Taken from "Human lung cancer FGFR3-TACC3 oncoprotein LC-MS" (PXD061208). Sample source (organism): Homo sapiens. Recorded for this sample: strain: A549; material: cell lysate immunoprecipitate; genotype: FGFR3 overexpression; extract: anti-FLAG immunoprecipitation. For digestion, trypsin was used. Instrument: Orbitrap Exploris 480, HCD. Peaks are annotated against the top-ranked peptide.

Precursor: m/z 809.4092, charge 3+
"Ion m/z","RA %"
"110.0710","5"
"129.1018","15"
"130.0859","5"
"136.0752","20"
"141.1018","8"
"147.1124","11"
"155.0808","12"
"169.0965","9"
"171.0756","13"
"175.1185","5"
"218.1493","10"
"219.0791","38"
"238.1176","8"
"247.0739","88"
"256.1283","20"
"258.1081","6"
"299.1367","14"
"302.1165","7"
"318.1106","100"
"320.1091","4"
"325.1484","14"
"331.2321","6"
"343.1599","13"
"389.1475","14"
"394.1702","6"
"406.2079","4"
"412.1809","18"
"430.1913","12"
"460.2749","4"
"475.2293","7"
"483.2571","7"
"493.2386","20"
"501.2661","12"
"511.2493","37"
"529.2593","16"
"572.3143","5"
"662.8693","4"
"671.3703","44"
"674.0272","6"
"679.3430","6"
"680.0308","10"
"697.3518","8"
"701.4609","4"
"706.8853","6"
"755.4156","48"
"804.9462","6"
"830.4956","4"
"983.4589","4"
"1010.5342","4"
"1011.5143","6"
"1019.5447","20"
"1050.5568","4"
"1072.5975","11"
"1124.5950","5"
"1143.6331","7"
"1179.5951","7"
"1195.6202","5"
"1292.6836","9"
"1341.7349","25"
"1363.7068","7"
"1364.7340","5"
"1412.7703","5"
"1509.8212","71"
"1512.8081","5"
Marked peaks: 318.1106 (b3), 247.0739 (b2), 1509.8212 (y15), 755.4156 (y15 2+), 671.3703 (y13 2+), 219.0791 (a2), 1341.7349 (y13), 256.1283 (int(PGT)), 1019.5447 (y21 2+), 529.2593 (int(PGTSSV)), 129.1018 (y1-H2O), 389.1475 (b4), 343.1599 (int(PGTS)), 430.1913 (int(PGTSS)), 155.0808 (int(PG)), 1072.5975 (y10), 147.1124 (y1), 218.1493 (y2), 169.0965 (int(AP)), 141.1018 (int(AP-CO)), 238.1176 (int(PGT-H2O)), 1143.6331 (y11), 804.9462 (y16 2+), 706.8853 (y14 2+), 331.2321 (y3), 130.0859 (y1-NH3), 1412.7703 (y14), 572.3143 (y11 2+), 460.2749 (y4), 830.4956 (y7), 1010.5342 (y21-H2O 2+)
Top candidate: DMAAPGTSSVPAPTAGNAEKLEIAK (high)
Theoretical neutral mass: 2425.2159 Da
Matched intensity: 69%
Protein match: Probable ATP-dependent RNA helicase DDX46 (DDX46, Q7L014)
Taxon: Homo sapiens
Measured neutral mass: 2425.206 Da